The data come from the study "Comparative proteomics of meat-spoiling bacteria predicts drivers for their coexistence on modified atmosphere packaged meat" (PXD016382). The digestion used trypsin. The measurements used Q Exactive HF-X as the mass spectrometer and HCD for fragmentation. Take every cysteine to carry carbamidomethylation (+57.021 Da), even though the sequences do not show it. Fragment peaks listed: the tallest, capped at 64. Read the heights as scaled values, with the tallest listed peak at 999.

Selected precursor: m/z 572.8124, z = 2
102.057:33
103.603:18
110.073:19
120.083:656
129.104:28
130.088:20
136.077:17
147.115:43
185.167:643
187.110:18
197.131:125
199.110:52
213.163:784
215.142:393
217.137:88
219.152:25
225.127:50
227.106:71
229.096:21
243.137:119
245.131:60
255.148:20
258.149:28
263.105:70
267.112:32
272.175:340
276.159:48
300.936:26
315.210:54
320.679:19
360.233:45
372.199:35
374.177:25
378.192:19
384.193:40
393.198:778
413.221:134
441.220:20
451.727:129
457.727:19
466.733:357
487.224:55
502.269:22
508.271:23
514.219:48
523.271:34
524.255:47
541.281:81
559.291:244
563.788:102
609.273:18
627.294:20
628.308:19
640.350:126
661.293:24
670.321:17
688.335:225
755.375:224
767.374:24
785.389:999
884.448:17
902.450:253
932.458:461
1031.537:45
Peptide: IVFPEGTEPR, confident
Mods: none
Monoisotopic mass: 1143.5924 Da
Matched intensity: 71%
Cleavages seen: 7 of 9
Taxon: Carnobacterium maltaromaticum
Ion assignments:
102.057:33 [E immonium]
103.603:18 [unassigned]
110.073:19 [unassigned]
120.083:656 [F immonium]
129.104:28 [unassigned]
130.088:20 [unassigned]
136.077:17 [unassigned]
147.115:43 [unassigned]
185.167:643 [a2]
187.110:18 [unassigned]
197.131:125 [unassigned]
199.110:52 [internal-PE-CO]
213.163:784 [b2]
215.142:393 [unassigned]
217.137:88 [internal-FP-CO]
219.152:25 [unassigned]
225.127:50 [unassigned]
227.106:71 [internal-PE]
229.096:21 [unassigned]
243.137:119 [unassigned]
245.131:60 [internal-FP]
255.148:20 [y2-NH3]
258.149:28 [unassigned]
263.105:70 [unassigned]
267.112:32 [unassigned]
272.175:340 [y2]
276.159:48 [unassigned]
300.936:26 [unassigned]
315.210:54 [unassigned]
320.679:19 [unassigned]
360.233:45 [b3]
372.199:35 [unassigned]
374.177:25 [internal-FPE]
378.192:19 [unassigned]
384.193:40 [y3-NH3]
393.198:778 [y7^2+]
413.221:134 [unassigned]
441.220:20 [unassigned]
451.727:129 [unassigned]
457.727:19 [y8-H2O^2+]
466.733:357 [y8^2+]
487.224:55 [unassigned]
502.269:22 [y4]
508.271:23 [unassigned]
514.219:48 [internal-PEGTE]
523.271:34 [unassigned]
524.255:47 [unassigned]
541.281:81 [y5-H2O]
559.291:244 [y5]
563.788:102 [unassigned]
609.273:18 [unassigned]
627.294:20 [unassigned]
628.308:19 [unassigned]
640.350:126 [unassigned]
661.293:24 [unassigned]
670.321:17 [y6-H2O]
688.335:225 [y6]
755.375:224 [unassigned]
767.374:24 [y7-H2O]
785.389:999 [y7]
884.448:17 [unassigned]
902.450:253 [unassigned]
932.458:461 [y8]
1031.537:45 [y9]